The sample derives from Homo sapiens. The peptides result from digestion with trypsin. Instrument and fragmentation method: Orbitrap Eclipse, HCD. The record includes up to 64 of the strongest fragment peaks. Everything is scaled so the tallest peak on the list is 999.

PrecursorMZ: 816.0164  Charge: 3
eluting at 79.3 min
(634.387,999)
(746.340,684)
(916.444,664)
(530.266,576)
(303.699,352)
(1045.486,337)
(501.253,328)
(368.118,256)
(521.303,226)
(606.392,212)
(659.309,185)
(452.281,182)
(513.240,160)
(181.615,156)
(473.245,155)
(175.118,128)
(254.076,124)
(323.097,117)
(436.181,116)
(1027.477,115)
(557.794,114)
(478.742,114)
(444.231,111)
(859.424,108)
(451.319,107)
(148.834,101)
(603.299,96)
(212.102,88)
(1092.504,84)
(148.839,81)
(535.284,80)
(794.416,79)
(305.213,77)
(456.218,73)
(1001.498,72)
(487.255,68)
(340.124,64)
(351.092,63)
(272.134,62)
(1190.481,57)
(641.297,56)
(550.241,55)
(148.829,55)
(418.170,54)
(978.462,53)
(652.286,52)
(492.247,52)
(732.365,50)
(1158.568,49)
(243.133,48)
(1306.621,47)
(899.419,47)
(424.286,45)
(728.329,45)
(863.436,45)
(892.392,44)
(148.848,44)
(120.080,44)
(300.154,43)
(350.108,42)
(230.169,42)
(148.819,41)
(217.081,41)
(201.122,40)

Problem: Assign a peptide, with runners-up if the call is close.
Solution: [TMTpro]-FS[Phospho]LC[Carbamidomethyl]S[Phospho]DNLEGISEGPSNR (0.99)

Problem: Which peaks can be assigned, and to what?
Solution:
immonium F 120.080
y(1) 175.118
int. IS 201.122
int. SE 217.081
int. LE 243.133
y(2)-NH3 272.134
int. LEG 300.154
tag ion 305.213
a(1) 424.286
b(1) 452.281
y(4)-NH3 456.218
y(4) 473.245
y(5)-NH3 513.240
b(2)-H3PO4 521.303
y(5) 530.266
b(3)-H3PO4 634.387
y(6)-H2O 641.297
y(6) 659.309
y(7)-H2O 728.329
b(3) 732.365
y(7) 746.340
b(4)-H3PO4 794.416
y(8) 859.424
b(4) 892.392
y(9)-NH3 899.419
y(9) 916.444
y(10)-H2O 1027.477
y(10) 1045.486
y(11) 1158.568
b(7)-H3PO4 1190.481

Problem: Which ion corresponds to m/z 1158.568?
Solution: Peak m/z 1158.568 -> y(11): the last 11 residues (LEGISEGPSNR), charge 1+.

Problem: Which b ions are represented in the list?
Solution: b1, b3 and b4.

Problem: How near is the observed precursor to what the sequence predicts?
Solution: The calculated value is m/z 816.0155, and the resulting error is +1.2 ppm.

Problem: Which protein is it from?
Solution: GTPase-activating protein and VPS9 domain-containing protein 1 (GAPVD1, Q14C86), residues 565 to 582.